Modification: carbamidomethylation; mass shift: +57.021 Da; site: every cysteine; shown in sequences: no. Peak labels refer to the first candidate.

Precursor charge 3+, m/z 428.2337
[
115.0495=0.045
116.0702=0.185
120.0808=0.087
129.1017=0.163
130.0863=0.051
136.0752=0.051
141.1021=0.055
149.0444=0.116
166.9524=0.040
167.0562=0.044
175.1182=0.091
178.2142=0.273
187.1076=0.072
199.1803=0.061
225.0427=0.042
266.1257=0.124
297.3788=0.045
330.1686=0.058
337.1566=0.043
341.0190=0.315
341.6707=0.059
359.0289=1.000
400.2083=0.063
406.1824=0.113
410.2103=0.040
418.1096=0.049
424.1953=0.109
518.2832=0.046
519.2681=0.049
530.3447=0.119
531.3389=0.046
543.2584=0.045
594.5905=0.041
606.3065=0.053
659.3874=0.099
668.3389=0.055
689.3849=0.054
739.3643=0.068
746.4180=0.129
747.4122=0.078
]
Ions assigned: y1 +R 175.1182; y3 +LK[GG] 530.3447; y4 +E 659.3874; y5 +S 746.4180; b2 +HQ 266.1257; b3 +A 337.1566; b4 +S 424.1953; b4-H2O 406.1824; b5-H2O 519.2681; b6-H2O 606.3065; internal-ISE 330.1686
Assignment: HQASISELK[GG]R
ID confidence: 99%
Modified residues: a diglycine remnant of ubiquitin on K9
Chemical formula: C53H91N19O18
Calculated mass: 1281.6789 Da
Precursor mass error: +0.3 ppm
Intensity explained: 23%
Bonds covered: 7 of 9
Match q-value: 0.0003
From protein: Band 4.1-like protein 2 (EPB41L2, O43491)
Position in protein: 644-653
Organism: Homo sapiens
Residues whose order the peaks leave open: H1-Q2, L8-K9

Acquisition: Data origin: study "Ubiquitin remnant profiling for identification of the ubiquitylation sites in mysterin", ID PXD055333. Species of origin: Homo sapiens. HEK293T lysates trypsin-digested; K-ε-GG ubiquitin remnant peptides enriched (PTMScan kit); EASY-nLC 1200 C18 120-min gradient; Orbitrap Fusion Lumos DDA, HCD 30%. Sample details: strain: HEK293T; material: cells; extract: K-ε-GG ubiquitin remnant peptide enrichment. Proteolysis was carried out with trypsin. Instrument: Orbitrap Fusion Lumos; fragmentation: HCD.